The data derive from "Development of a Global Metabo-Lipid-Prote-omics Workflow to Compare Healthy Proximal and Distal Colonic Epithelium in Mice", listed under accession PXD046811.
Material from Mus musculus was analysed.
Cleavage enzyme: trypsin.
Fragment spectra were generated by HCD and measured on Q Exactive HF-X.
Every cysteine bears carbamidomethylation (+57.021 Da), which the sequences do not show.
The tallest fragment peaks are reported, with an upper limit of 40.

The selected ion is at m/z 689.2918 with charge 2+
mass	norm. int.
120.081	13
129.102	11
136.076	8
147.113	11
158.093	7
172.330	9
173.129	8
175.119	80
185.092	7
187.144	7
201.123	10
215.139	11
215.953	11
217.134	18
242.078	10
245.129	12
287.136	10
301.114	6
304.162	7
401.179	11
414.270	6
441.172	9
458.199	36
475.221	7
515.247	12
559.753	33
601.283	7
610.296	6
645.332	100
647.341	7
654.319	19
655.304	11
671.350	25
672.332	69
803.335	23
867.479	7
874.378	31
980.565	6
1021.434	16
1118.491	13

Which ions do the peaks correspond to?
147.113 -> y1 | 601.283 -> y4 | 803.335 -> y6 | 874.378 -> y7 | 1021.434 -> y8 | 1118.491 -> y9 | 559.753 -> y9(2+) | 129.102 -> y1-18 | 242.078 -> b3-18 | 120.081 -> immonium F

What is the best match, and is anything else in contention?
GSDPFASDCFFK [99%]

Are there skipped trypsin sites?
No.

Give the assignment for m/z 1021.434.
The signal at m/z 1021.434 corresponds to y8, namely the last 8 residues (FASDCFFK), charge 1+.

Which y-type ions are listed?
y1, y4, y6, y7, y8 and y9.